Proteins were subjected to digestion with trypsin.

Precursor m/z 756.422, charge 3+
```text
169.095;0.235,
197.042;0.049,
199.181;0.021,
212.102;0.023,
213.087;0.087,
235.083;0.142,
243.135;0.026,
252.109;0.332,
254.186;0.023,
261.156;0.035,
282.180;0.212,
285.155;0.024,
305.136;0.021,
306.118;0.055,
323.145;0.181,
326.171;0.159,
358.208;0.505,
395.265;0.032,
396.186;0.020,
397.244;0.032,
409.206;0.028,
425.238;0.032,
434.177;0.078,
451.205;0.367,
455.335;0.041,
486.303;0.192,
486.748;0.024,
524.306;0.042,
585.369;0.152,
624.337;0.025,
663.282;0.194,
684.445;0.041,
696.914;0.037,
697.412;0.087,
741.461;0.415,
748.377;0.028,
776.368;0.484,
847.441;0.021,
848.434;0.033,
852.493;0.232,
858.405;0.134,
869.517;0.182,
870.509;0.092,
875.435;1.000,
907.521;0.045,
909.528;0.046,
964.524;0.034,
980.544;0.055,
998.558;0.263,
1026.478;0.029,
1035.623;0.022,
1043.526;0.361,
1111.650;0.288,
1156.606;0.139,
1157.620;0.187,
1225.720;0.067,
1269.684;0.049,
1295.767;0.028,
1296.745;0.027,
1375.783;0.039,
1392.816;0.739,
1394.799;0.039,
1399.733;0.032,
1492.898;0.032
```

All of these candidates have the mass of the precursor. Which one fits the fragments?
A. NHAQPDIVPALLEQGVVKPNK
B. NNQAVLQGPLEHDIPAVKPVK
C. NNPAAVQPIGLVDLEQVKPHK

NHAQPDIVPALLEQGVVKPNK, listed as A. How many b and y ions match? 22 for A, 0 for B and 0 for C.

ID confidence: near certain, 99%
Peaks accounted for:
  875.435 b8
  1392.816 y13
  358.208 y3
  776.368 b7
  741.461 y7
  451.205 b4
  1043.526 b10
  252.109 b2
  1111.650 y10
  998.558 y9
  169.095 int PA
  852.493 y8-NH3
  282.180 int PAL
  663.282 b6
  486.303 y4
  1157.620 b11 M+1
  869.517 y8
  323.145 b3
  326.171 int PDI
  585.369 y5
  235.083 b2-NH3
  1156.606 b11
  858.405 b8-NH3
  213.087 int PD
  434.177 b4-NH3
  306.118 b3-NH3
  980.544 y9-H2O
  1269.684 b12
  524.306 int PALLE
  684.445 y6
  1375.783 y13-NH3
  696.914 y13²⁺
  261.156 y2
  425.238 int PDIV
  395.265 int PALL
  1295.767 y12
  748.377 a7
  243.135 int LE
  486.748 b9²⁺
  285.155 int QGV
  212.102 int PN
  305.136 b3-H2O
  847.441 a8